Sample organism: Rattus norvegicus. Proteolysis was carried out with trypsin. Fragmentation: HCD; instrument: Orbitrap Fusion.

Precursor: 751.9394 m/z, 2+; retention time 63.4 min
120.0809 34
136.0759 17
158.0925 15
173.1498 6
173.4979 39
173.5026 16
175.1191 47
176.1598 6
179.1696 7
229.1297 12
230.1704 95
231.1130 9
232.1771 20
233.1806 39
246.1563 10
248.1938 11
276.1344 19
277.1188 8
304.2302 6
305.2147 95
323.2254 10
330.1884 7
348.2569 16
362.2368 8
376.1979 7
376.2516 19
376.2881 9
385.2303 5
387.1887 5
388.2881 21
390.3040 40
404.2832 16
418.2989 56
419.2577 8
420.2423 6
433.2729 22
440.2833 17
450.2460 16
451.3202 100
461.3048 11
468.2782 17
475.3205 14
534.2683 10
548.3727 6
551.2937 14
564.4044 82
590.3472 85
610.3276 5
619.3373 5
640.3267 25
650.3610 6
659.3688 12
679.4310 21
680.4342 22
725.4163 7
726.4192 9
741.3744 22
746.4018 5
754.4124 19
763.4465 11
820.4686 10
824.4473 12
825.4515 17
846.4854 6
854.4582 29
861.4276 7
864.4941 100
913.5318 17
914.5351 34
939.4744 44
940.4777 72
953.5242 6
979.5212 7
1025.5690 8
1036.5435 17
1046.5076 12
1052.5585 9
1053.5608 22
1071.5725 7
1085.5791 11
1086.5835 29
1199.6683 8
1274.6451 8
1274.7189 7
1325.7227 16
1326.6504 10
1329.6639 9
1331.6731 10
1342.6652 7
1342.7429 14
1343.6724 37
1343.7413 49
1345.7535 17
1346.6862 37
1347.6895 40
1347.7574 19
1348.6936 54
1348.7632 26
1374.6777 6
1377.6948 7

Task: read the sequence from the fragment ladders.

Precursor (2+) at m/z 751.9394: neutral mass 1501.864 Da.

y-ion series, C-terminus onward, starting at 19.018 (water plus a proton):
y1 451.3202: +432.3024 = K(+304.21)
y2 564.4044: +113.0842 = L/I
y3 679.4310: +115.0266 = D
y5 913.5318: +234.1008 = a gap (could be A + Y, or F + S, or H + P, in either order)
y7 1085.5791: +172.0473 = a gap (could be D + G, in either order)
Interval from the last y ion to the full peptide (MH+): 417.29 = L/I with the terminal +304.21

Stepping through the b ions from the N-terminus, beginning from a proton (1.007):
b1 418.2989: +417.2916 = L/I with the terminal +304.21
b2 475.3205: +57.0216 = G
b3 590.3472: +115.0267 = D
b5 824.4473: +234.1001 = a gap (could be A + Y, or F + S, or H + P, in either order)
b6 939.4744: +115.0271 = D
b7 1052.5585: +113.0841 = L/I
The gap from the last b ion to the whole peptide (MH+, less water) is 432.30, which corresponds to K(+304.21)

Putting the steps together: [TMTpro]-LGD[234.1001]DLK[TMTpro]. This is not a full sequence. Any L could be I.

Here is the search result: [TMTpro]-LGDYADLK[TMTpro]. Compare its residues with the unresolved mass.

YA accounts for the 234.1001 gap (calc. 234.100).
The whole peptide comes to 1501.864 Da, against 1501.864 measured.

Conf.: 0.95
Fragment assignments:
| m/z | ion |
|---|---|
| 136.0759 | Imm-Y |
| 305.2147 | whole tag |
| 390.3040 | a1 |
| 418.2989 | b1 |
| 451.3202 | y1 |
| 475.3205 | b2 |
| 564.4044 | y2 |
| 590.3472 | b3 |
| 679.4310 | y3 |
| 824.4473 | b5 |
| 913.5318 | y5 |
| 939.4744 | b6 |
| 1052.5585 | b7 |
| 1085.5791 | y7 |